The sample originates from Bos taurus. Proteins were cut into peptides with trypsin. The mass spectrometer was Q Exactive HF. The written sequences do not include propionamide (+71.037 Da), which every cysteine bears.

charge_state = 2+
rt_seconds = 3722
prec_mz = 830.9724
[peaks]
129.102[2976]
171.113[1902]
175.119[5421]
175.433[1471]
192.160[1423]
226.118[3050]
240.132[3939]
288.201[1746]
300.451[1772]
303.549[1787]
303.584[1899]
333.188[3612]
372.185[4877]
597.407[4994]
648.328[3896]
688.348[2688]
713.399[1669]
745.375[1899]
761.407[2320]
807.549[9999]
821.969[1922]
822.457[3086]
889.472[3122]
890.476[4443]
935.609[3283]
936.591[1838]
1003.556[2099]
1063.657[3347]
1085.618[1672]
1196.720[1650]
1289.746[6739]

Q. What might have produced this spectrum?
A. EKNPEQQPIPLVLR
Match confidence: near certain, 99%

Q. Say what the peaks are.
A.
175.119 y1
226.118 int QP
240.132 b2-H2O
288.201 y2
372.185 b3
597.407 y5
807.549 y7
821.969 p-H2O 2+
822.457 p-NH3 2+
935.609 y8
1063.657 y9
1289.746 y11

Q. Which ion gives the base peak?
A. You are looking at y7 at m/z 807.549, which corresponds to the last 7 residues (PIPLVLR), charge 1+.

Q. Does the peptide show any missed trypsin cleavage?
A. 1 skipped, after K2.

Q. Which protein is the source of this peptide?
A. Rho GTPase activating protein 1 (ARHGAP1, A0AAA9SMB1), residues 261 to 274.